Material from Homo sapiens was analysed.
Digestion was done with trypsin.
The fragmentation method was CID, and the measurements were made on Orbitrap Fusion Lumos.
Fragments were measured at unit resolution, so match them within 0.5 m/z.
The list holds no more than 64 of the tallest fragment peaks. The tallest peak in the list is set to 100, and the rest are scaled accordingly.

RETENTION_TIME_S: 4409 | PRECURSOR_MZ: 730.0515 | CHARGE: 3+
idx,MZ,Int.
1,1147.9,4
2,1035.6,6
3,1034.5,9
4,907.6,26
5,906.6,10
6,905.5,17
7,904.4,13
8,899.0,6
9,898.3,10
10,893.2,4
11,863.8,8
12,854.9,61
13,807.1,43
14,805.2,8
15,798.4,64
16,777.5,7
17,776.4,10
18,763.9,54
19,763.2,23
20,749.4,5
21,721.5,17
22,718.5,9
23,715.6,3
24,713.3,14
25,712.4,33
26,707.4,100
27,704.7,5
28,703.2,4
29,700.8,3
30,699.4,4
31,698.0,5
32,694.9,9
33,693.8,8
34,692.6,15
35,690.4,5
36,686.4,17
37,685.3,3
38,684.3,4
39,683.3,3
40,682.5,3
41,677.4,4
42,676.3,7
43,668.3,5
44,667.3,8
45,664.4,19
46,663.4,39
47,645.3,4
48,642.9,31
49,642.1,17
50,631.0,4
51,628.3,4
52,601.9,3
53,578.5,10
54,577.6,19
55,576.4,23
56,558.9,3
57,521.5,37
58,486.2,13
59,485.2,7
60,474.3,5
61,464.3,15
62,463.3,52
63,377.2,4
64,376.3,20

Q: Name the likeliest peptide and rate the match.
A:
  [TMT6plex]-EDSDEVHLEELSLSK[TMT6plex] | confident, 99%

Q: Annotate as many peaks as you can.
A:
376.3 → y1+
377.2 → y1+ M+1
463.3 → y2+
464.3 → y2+ M+1
474.3 → b2+
521.5 → b7++
576.4 → y3+
642.1 → b9++
642.9 → y9++
645.3 → y4-H2O+
663.4 → y4+
664.4 → y4+ M+1
676.3 → b4+
692.6 → y10++
763.2 → b11++
776.4 → y5+
777.5 → y5+ M+1
807.1 → b12++
904.4 → b6+
905.5 → y6+
906.6 → y6+ M+1
1034.5 → y7+
1035.6 → y7+ M+1

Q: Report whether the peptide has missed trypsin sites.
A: None present.

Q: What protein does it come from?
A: Lymphocyte-specific protein 1 (LSP1, P33241), residues 128 to 142.

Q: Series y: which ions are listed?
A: y1, y2, y3, y4, y5, y6, y7, y9 and y10.